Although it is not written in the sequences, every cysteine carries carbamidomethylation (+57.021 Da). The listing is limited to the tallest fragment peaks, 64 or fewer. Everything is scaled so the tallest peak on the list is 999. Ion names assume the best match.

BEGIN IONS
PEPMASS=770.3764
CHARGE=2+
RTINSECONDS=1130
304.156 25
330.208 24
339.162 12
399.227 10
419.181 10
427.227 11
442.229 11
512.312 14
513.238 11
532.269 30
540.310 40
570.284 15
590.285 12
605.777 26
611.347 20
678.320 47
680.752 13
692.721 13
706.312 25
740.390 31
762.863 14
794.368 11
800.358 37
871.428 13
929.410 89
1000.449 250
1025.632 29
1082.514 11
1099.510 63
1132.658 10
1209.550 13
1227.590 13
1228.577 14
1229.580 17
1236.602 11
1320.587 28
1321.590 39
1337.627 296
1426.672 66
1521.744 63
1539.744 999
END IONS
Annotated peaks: 304.156 y2 +ER; 419.181 y3 +D; 532.269 y4 +L; 800.358 y6 +MH; 929.410 y7 +E; 1000.449 y8 +A; 1099.510 y9 +V; 1227.590 y10 +Q; 678.320 y11++ +Q; 1426.672 y12 +A; 540.310 b5; 611.347 b6 +A; 740.390 b7 +E; 871.428 b8 +M; 1236.602 b11 +HLD; 1209.550 y10-H2O; 605.777 y10-NH3++; 1337.627 y11-H2O; 512.312 a5; 1539.744 parent; 427.227 internal AQQV
Candidate sequences:
* LAQQVAEMHLDER, 99%
Formula: C64H106N20O22S; Precursor mass error: -8.4 ppm; Explained intensity: 85%; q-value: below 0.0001; Measured neutral mass: 1538.738 Da; Order taken from the database: E12-R13

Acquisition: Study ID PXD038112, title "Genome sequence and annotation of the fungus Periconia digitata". Species sampled: Periconia digitata. Recorded for this sample: strain: Y3 (CNCM I-4278); material: mycelium. Digest: trypsin. Which instrument? timsTOF Pro.